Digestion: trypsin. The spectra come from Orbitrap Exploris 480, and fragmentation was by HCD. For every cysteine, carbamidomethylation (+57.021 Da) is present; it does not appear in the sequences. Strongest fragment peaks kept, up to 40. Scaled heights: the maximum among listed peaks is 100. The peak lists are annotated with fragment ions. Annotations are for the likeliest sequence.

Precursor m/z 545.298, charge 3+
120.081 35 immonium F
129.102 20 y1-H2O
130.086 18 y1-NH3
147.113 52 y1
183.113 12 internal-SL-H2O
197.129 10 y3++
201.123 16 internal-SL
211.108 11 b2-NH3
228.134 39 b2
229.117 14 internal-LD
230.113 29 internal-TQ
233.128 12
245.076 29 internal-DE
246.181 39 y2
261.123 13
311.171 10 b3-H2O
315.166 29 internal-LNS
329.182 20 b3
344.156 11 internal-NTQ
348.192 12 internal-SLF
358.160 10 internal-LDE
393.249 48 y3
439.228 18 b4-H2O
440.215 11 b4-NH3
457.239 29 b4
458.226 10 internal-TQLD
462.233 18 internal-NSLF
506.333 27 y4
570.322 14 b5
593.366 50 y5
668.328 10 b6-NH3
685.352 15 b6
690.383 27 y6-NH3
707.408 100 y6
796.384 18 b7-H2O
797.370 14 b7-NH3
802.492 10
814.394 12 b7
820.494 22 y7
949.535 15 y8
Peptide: LNTQLDELNSLFVK (confidence 99%)
Mods: none
Monoisotopic mass: 1632.8723 Da
Matched intensity: 96%
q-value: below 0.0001